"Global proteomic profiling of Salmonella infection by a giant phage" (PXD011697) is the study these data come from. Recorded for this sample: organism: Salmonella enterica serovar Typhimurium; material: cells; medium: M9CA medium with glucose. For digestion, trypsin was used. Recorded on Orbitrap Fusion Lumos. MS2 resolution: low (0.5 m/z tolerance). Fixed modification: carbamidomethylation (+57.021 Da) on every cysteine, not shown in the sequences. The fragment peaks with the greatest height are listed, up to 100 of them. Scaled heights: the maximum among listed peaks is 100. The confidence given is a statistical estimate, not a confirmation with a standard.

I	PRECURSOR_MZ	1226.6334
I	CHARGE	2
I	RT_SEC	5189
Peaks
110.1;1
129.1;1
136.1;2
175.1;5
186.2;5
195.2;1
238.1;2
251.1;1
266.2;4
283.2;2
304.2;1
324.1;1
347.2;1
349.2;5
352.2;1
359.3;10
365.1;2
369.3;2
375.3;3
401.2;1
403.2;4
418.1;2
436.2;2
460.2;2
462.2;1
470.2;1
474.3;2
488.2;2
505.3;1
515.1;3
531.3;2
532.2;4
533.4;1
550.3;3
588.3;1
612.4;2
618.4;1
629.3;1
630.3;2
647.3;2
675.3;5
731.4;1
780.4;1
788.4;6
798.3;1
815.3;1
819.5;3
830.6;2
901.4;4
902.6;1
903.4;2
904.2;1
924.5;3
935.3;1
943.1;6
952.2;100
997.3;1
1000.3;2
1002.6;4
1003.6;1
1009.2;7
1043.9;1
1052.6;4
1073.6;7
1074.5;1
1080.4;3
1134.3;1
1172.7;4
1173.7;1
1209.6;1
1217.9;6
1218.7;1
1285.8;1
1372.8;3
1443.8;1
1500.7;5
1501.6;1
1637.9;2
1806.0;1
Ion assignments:
175.1,y1+
359.3,y3+
474.3,y4+
588.3,y5+
675.3,y6+
788.4,y7+
901.4,y8+
1002.6,y9+
1073.6,y10+
1172.7,y11+
1372.8,y13+
1500.7,y15+
819.5,y16++
903.4,y18++
952.2,y19++
1009.2,y20++
186.2,b2+
349.2,b3+
436.2,b4+
550.3,b5+
647.3,b6+
1080.4,b11+
943.1,y19-H2O++
418.1,b4-H2O+
532.2,b5-H2O+
630.3,b6-NH3+
924.5,a9+
136.1,immonium Y
533.4,b5-H2O+ 13C
902.6,y8+ 13C
1003.6,y9+ 13C
1074.5,y10+ 13C
1173.7,y11+ 13C
1501.6,y15+ 13C
Top hit: ANYSNPPAHGASIVATILSNDALR (confidence 0.99)
Mods: none
Precursor mass error: +0.7 ppm
Share of listed intensity explained: 74%
Order not shown by the fragments: A1-N2, P7-A8, G10-A11, S12-I13, A22-L23